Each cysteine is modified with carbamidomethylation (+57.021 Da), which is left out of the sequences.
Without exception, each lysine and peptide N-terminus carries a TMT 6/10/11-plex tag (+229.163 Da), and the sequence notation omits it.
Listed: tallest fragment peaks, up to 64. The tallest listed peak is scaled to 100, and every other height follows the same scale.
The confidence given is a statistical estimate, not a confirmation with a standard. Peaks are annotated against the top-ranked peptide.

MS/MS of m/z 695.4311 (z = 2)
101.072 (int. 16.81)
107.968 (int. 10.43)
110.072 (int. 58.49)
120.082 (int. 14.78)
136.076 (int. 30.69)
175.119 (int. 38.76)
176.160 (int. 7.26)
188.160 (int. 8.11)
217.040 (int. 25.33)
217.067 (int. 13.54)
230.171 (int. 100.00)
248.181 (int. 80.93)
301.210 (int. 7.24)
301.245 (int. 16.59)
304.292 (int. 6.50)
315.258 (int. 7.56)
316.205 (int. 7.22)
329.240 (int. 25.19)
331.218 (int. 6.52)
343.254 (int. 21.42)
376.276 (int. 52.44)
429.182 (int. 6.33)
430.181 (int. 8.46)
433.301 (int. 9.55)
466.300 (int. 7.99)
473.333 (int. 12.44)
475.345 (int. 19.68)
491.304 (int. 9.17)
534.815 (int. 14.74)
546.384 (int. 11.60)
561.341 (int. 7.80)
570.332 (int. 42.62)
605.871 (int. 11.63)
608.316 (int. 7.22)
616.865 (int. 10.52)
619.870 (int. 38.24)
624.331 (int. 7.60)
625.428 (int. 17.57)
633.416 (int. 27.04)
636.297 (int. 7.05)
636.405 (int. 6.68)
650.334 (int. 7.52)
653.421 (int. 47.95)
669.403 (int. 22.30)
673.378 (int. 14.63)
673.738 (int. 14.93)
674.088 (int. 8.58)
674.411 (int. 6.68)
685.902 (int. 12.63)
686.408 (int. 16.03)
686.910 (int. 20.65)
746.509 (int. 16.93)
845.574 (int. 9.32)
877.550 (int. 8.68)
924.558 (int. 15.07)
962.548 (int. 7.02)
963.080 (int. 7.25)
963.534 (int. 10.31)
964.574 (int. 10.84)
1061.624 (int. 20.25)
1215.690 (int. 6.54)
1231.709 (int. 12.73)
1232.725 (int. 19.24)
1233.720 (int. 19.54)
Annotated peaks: 175.119 [y1], 924.558 [y8], 1061.624 [y9], 329.240 [b1], 466.300 [b2], 636.405 [b4], 877.550 [b6], 301.245 [a1], 101.072 [Q immonium], 110.072 [H immonium], 230.171 [tag ion]
Leading candidate: VHGLLQPLQR
Certainty: near certain, 99%
Also possible: none
Calculated mass: 1388.8455 Da | Intensity explained: 27% | Backbone bonds with an ion: 5 of 9 | Observed mass: 1388.848 Da | Stretches of unproven order: G3-L4, L5-Q6, P7-Q9

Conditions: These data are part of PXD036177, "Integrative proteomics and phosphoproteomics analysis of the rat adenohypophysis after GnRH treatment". The sample was sourced from Rattus norvegicus. Conditions of this sample: material: adenohypophysis; multiplexed conditions: negative control and GnRH (gonadorelin) treated. The sample was digested using trypsin. Acquisition details: instrument Q Exactive HF, fragmentation HCD.